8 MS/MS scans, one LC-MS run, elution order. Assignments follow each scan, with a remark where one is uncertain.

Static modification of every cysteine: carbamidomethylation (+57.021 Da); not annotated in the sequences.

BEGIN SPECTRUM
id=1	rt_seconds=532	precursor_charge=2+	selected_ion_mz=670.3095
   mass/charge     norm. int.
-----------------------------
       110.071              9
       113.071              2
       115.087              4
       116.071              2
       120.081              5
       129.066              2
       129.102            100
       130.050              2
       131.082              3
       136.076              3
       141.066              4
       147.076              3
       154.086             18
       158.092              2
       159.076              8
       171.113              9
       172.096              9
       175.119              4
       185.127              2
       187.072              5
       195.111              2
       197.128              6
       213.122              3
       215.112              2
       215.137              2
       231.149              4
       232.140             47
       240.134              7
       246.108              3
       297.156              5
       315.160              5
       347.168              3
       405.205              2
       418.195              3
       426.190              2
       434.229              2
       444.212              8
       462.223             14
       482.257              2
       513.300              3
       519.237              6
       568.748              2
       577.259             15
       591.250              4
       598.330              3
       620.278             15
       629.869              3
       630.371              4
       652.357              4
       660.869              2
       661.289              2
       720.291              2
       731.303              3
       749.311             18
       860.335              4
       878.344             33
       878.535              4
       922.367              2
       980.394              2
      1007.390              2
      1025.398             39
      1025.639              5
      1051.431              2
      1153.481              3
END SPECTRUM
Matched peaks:
imm(F)	120.081
y1-17	158.092
a2	159.076
y1	175.119
b2	187.072
y2-17	215.112
y2	232.140
b3-18	297.156
y3	347.168
Ranking:
#1 GEKFEETTADGR (fairly confident)

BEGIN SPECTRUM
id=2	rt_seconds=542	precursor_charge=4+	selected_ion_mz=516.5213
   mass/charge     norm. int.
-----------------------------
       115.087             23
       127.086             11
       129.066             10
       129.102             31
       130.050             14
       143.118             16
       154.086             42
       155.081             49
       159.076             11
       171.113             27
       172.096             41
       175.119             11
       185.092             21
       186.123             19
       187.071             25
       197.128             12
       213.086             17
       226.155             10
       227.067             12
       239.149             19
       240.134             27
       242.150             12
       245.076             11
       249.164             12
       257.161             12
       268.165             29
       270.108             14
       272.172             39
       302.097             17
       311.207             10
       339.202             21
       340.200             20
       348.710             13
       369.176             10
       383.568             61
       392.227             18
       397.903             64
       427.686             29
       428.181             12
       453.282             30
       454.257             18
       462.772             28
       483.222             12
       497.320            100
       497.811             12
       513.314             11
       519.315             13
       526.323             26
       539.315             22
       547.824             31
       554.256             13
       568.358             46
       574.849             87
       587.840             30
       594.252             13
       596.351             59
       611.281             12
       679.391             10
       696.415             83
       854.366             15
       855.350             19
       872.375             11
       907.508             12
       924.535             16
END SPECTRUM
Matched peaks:
internal-PG-28	127.086
internal-AG	129.066
internal-GL-28	143.118
internal-PG	155.081
internal-GE-28	159.076
internal-GL	171.113
y1	175.119
b3-17(2+)	185.092
internal-GE	187.071
internal-DP	213.086
internal-PK	226.155
internal-ED-18	227.067
b2-18	239.149
b2-17	240.134
internal-GLA	242.150
internal-ED	245.076
y4(2+)	249.164
b2	257.161
internal-PGL	268.165
internal-DPG	270.108
y2	272.172
internal-GED	302.097
internal-PGLA	339.202
y6-17(2+)	340.200
y6(2+)	348.710
b3-17	369.176
y11(3+)	397.903
b8-18(2+)	427.686
b8-17(2+)	428.181
y8-17(2+)	454.257
y8(2+)	462.772
b4-17	483.222
y4	497.320
y9(2+)	519.315
y10-17(2+)	539.315
y10(2+)	547.824
b5-17	554.256
y5	568.358
y11-17(2+)	587.840
y11(2+)	596.351
b6-17	611.281
y6-17	679.391
y6	696.415
b8-18	854.366
b8-17	855.350
b8	872.375
y8-17	907.508
y8	924.535
Ranking:
#1 QKENAGEDPGLAR[Deamidated]QAPKPR (leaning)
#2 QKENAGEDPGLARQ[Deamidated]APKPR (doubtful)

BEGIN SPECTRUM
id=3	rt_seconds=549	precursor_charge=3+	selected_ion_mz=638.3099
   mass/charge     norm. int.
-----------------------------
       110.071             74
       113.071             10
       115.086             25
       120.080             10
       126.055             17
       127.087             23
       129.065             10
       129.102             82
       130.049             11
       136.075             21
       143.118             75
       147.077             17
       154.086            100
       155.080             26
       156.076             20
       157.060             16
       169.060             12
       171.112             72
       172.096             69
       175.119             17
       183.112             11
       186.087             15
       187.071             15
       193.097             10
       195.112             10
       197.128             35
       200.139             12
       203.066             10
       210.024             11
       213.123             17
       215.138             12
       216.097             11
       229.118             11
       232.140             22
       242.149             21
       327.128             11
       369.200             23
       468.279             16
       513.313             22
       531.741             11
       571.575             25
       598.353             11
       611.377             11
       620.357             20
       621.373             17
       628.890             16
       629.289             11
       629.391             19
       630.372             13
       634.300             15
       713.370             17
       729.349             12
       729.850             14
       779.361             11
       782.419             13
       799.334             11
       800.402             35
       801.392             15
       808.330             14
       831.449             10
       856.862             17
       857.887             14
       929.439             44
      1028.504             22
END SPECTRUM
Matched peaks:
imm(H)	110.071
a2	143.118
b2	171.112
y1	175.119
a3	200.139
y2	232.140
y3	369.200
b7	629.289
y12-17(2+)	634.300
y7	713.370
y15(2+)	779.361
y8	800.402
y9	929.439
y10	1028.504
Ranking:
#1 GLGQGESQQVESGSTVHGR (confident)

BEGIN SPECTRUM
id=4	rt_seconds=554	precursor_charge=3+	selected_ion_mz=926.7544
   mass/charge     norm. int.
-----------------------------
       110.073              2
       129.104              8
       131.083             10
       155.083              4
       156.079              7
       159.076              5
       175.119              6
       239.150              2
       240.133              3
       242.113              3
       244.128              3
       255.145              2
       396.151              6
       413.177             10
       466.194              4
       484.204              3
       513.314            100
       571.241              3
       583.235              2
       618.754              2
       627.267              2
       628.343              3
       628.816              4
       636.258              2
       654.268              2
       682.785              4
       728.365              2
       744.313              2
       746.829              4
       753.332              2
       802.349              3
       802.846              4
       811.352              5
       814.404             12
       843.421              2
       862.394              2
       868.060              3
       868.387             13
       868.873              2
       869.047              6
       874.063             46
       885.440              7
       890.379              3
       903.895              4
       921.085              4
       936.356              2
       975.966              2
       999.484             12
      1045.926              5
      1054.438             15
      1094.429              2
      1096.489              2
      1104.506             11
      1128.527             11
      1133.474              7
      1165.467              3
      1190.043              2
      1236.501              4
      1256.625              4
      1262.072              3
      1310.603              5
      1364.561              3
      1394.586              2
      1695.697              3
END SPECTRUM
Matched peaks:
imm(H)	110.073
a2	131.083
b2	159.076
y1	175.119
internal-PGS	242.113
internal-PGSGN	413.177
y5	513.314
b7	571.241
b12(2+)	583.235
y6	628.343
y12(2+)	628.816
y14(2+)	728.365
y8	814.404
y26(3+)	874.063
y9	885.440
b18(2+)	890.379
prec-17(3+)	921.085
y19(2+)	975.966
y10	999.484
b11	1094.429
y21(2+)	1104.506
y11	1128.527
b23(2+)	1133.474
b12	1165.467
y23(2+)	1190.043
y12	1256.625
y25(2+)	1262.072
y26(2+)	1310.603
b15	1394.586
Ranking:
#1 SAPGSGNPCHEASAAQKENAGEDPGLAR (confident)

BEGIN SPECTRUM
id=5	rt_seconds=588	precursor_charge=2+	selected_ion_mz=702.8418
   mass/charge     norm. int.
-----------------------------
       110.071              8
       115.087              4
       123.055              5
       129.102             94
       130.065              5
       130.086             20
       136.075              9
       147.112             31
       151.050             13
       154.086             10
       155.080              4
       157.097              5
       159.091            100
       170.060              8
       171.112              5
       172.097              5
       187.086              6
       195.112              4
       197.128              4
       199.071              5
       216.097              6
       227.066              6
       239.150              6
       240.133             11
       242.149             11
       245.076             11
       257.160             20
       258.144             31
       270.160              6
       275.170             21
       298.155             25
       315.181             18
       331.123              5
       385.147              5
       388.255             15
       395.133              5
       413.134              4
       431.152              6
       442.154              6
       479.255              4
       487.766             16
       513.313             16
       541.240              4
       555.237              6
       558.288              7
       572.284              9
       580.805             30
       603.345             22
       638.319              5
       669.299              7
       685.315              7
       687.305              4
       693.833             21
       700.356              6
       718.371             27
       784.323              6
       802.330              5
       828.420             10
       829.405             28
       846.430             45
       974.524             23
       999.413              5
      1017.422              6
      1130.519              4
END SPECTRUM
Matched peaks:
y1-18	129.102
y1-17	130.086
y1	147.112
imm(W)	159.091
internal-SQ	216.097
b2-18	227.066
internal-QL	242.149
b2	245.076
y2-18	257.160
y2-17	258.144
y2	275.170
internal-WK	315.181
internal-QDS	331.123
y3	388.255
b3	431.152
y8-17(2+)	479.255
y8(2+)	487.766
b4-18	541.240
y9(2+)	580.805
y5	603.345
y10(2+)	638.319
b5-18	669.299
b5	687.305
prec-18(2+)	693.833
y6-18	700.356
y6	718.371
b6-18	784.323
b6	802.330
y7-18	828.420
y7-17	829.405
y7	846.430
y8	974.524
b8-18	999.413
b8	1017.422
b9	1130.519
Ranking:
#1 EDWKQDSQLQK (confident)

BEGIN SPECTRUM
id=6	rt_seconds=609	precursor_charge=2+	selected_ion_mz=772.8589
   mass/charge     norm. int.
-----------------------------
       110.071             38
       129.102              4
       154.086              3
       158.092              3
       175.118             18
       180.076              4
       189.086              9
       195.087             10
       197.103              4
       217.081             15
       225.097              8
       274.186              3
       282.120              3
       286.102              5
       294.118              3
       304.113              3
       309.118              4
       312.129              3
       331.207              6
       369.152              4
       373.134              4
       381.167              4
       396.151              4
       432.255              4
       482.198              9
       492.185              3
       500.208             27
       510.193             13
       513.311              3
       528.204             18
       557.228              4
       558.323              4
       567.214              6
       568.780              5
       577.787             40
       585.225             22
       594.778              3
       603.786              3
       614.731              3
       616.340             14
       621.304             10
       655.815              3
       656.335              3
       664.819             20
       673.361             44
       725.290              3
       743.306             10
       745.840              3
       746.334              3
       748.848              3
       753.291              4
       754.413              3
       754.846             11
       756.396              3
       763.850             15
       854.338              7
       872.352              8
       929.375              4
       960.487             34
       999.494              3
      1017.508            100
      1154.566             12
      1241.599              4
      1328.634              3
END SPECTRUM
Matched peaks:
imm(H)	110.071
y1-17	158.092
y1	175.118
a2	189.086
internal-HG	195.087
internal-SH-28	197.103
b2	217.081
internal-SH	225.097
y2	274.186
internal-SHG	282.120
b3-18	286.102
internal-SSH-18	294.118
b3	304.113
internal-SSH	312.129
y3	331.207
internal-SSHG	369.152
b4-18	373.134
internal-HGW	381.167
y4	432.255
a5	500.208
b5-18	510.193
b5	528.204
b11(2+)	557.228
b6-18	567.214
y11-18(2+)	568.780
y11(2+)	577.787
b6	585.225
y6	616.340
y12(2+)	621.304
y13-18(2+)	655.815
y7-17	656.335
y13(2+)	664.819
y7	673.361
b7-18	753.291
y8-18	756.396
prec-18(2+)	763.850
b8-18	854.338
b8	872.352
b9	929.375
y9	960.487
y10-18	999.494
y10	1017.508
y11	1154.566
y12	1241.599
y13	1328.634
Ranking:
#1 SESSHGWTGPSTGVR (confident)

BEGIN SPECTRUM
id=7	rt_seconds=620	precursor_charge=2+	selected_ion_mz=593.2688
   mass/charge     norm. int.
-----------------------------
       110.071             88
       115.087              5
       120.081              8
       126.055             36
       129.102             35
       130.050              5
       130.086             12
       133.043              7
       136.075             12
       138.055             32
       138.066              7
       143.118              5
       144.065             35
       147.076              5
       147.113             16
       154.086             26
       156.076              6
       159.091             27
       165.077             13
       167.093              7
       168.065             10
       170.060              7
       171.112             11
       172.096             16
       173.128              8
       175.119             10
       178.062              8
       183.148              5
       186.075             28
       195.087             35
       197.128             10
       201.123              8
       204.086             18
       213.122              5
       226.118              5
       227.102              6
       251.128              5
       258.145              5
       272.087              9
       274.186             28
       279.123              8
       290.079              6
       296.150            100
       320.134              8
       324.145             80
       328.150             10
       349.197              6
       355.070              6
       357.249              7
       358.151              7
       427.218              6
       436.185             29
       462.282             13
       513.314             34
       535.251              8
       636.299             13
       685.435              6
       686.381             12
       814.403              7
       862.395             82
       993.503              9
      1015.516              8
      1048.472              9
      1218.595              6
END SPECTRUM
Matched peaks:
imm(H)	110.071
y1-18	129.102
y1-17	130.086
imm(C(cam))	133.043
y1	147.113
imm(W)	159.091
internal-TV-28	173.128
internal-TV	201.123
internal-PE	227.102
y2-18	258.145
internal-CE	290.079
a2	296.150
b2	324.145
internal-PET	328.150
internal-PETV	427.218
y3	436.185
y4	535.251
y5	636.299
y7	862.395
y8	1048.472
Ranking:
#1 HWPETVCEK (confident)

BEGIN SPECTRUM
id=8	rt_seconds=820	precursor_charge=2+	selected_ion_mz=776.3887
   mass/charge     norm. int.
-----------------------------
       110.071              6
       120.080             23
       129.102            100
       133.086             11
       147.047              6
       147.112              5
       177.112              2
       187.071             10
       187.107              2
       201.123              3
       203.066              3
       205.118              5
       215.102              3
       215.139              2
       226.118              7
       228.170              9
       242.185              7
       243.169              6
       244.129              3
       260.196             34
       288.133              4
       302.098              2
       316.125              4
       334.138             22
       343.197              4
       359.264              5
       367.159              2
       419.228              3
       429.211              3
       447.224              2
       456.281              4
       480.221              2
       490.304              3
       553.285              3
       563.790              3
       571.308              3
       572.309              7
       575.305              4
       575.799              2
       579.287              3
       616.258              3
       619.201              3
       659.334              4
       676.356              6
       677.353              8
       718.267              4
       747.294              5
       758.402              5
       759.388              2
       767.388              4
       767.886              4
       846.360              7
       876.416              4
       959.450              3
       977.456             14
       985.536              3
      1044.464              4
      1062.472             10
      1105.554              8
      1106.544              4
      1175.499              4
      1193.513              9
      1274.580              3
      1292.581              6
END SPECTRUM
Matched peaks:
imm(F)	120.080
b2	187.071
internal-VK	228.170
y2-18	242.185
y2-17	243.169
y2	260.196
internal-GED	302.098
b3-18	316.125
b3	334.138
y3	359.264
a4	419.228
b4-18	429.211
b4	447.224
y9-18(2+)	480.221
y4	490.304
y10(2+)	553.285
y6-17	659.334
prec-18(2+)	767.388
prec-17(2+)	767.886
b8	876.416
y9-18	959.450
y9	977.456
b10-18	1044.464
b10	1062.472
y10	1105.554
b11-18	1175.499
b11	1193.513
b12-18	1274.580
b12	1292.581
Ranking:
#1 EGFLKGEDGEMVKL (confident)

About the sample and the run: Species: Homo sapiens. Development of a multiplex selected reaction monitoring assay for 15 human tissue kallikreins using synthetic heavy-labeled peptides. Performance was tested on several mass spectrometers and on seminal plasma, sweat and cervico-vaginal fluid. The sample: material: sweat. Spectra were acquired by HCD fragmentation.